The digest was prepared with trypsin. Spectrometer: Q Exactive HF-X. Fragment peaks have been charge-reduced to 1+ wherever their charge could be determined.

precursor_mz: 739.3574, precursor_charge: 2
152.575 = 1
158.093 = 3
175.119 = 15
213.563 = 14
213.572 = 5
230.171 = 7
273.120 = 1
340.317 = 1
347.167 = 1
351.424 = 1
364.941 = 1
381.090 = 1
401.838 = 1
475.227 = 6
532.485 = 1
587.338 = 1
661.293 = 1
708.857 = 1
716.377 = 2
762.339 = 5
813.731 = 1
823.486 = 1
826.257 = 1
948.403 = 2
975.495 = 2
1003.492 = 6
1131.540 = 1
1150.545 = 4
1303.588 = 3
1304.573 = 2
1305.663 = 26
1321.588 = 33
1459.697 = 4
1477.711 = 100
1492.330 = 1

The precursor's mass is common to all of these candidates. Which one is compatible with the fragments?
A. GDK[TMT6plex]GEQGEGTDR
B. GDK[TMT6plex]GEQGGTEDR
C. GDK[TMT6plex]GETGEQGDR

C fits best. Matches among the b and y ions: 7 for A, 7 for B and 12 for C.

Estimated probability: 99%
Assigned peaks:
  158.093 y1-NH3
  175.119 y1
  230.171 cleaved tag
  273.120 y2-NH3
  347.167 y3
  475.227 y4
  587.338 b4
  661.293 y6
  716.377 b5
  762.339 y7
  948.403 y9
  975.495 a8
  1003.492 b8
  1131.540 b9
  1303.588 b11
  1305.663 y10
  1477.711 precursor